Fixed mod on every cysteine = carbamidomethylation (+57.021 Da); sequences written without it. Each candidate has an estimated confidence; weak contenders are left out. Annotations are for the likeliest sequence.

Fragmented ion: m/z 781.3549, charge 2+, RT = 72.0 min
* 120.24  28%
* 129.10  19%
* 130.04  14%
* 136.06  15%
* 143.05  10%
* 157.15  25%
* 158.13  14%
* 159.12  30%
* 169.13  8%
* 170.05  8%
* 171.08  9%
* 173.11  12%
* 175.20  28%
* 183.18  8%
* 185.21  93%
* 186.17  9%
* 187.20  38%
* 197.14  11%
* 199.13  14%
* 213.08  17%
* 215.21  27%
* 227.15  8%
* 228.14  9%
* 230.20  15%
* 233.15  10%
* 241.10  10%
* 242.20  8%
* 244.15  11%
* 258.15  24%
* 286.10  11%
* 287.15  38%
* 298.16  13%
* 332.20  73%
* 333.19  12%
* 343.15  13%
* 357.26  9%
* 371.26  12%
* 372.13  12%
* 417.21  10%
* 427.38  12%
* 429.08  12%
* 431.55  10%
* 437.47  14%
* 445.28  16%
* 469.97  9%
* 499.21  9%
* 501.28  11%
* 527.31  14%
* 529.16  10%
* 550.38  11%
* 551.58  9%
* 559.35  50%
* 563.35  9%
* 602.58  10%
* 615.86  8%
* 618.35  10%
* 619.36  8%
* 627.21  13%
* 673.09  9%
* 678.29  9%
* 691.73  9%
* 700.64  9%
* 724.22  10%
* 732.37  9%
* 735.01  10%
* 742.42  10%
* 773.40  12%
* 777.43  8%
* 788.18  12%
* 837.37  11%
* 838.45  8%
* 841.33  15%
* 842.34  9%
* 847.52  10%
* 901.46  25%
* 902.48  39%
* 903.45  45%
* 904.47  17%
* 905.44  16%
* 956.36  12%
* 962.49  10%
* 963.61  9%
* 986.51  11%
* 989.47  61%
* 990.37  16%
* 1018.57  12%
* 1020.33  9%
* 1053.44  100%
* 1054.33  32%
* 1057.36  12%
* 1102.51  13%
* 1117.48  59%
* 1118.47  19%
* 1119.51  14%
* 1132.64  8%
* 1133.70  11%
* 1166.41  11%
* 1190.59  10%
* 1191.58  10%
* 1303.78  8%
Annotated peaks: b2 = 185.21 | b3 = 332.20 | y9 = 1117.48 | y9++ = 559.35 | imm(F) = 120.24 | y1 = 175.20 | a2 or y1-H2O = 157.15 | y9 iso1 = 1118.47 | y7 = 905.44 | b4 = 445.28 | imm(Y) = 136.06 | y5 = 627.21 | b4-H2O = 427.38 | y6 = 742.42 | y8 = 1020.33 | y10++ = 615.86
Assignment: IAFLPDYDM(ox)SM(ox)AR
Chance of being right: 99%
Modifications: oxidation on M9 and oxidation on M11; Calculated mass: 1560.6953 Da; Mass error: -0.0 ppm; Cleavages seen: 8 of 12; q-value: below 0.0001; Organism: Mycolicibacterium smegmatis; Observed mass: 1560.695 Da

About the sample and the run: Taxon: Mycolicibacterium smegmatis. Experimental condition: material: whole cells; medium: Middlebrook 7H9; time: mid-exponential phase (OD600 0.8); genotype: nagA deletion mutant. Cleaved with trypsin. Data were collected on Orbitrap Fusion. Low-resolution MS/MS; allow 0.5 m/z on fragment masses.